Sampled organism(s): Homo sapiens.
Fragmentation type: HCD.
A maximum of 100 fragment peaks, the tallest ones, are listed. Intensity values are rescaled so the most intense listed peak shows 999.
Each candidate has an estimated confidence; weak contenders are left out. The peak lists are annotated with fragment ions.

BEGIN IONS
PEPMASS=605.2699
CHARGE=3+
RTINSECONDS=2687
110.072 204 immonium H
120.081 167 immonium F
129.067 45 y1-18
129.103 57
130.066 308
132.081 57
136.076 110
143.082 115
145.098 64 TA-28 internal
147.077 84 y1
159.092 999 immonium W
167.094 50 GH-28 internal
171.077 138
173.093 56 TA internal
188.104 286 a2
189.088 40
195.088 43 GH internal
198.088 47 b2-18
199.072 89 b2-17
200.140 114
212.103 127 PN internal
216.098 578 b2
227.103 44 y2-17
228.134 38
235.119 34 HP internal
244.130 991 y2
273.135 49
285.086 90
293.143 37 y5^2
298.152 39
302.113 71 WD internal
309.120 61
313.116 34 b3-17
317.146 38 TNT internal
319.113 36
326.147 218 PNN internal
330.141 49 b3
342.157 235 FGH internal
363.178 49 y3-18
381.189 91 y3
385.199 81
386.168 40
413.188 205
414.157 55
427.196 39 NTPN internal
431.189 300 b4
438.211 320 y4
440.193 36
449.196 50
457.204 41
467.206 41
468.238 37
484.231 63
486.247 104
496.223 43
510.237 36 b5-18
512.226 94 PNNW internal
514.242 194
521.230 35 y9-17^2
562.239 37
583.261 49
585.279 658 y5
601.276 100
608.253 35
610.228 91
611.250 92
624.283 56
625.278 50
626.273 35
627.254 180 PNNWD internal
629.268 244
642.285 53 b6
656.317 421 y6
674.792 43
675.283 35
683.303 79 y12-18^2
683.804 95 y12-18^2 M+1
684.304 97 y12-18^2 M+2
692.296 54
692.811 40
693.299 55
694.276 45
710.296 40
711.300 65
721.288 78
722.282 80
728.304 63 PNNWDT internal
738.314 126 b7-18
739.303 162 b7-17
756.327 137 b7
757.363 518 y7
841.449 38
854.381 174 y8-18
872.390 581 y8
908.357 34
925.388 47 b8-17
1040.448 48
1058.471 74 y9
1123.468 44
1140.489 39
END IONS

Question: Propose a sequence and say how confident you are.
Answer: NTNTPNNWDTAFGHPQ (confidence 99%)